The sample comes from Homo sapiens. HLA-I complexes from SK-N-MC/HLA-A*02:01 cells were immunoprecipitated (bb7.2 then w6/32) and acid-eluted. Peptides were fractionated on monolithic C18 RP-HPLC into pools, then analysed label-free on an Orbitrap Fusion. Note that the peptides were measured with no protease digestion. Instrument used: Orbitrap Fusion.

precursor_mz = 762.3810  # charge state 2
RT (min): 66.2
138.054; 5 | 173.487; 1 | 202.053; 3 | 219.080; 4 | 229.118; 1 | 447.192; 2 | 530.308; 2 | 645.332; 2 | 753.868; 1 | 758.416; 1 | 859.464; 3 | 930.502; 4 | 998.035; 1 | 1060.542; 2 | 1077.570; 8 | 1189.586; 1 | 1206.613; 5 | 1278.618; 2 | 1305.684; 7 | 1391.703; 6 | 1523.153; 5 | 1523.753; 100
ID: AM(ox)VEFATLDRQLN
Est. probability: 99%
Modifications: oxidation on M2
Molecular formula: C65H106N18O22S
Bonds covered: 10 of 12
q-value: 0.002
Protein: E3 SUMO-protein ligase NSE2 (NSMCE2, Q96MF7)
Residues: 64-76
Species: Homo sapiens
Order not shown by the fragments: A1-M2, R10-Q11
Marked peaks: 219.080: b2, 229.118: y2-NH3, 447.192: b4, 530.308: y4, 645.332: y5, 753.868: precursor-NH3++, 758.416: y6, 859.464: y7, 930.502: y8, 1060.542: y9-NH3, 1077.570: y9, 1189.586: y10-NH3, 1206.613: y10, 1278.618: b11, 1305.684: y11, 1391.703: b12, 1523.753: precursor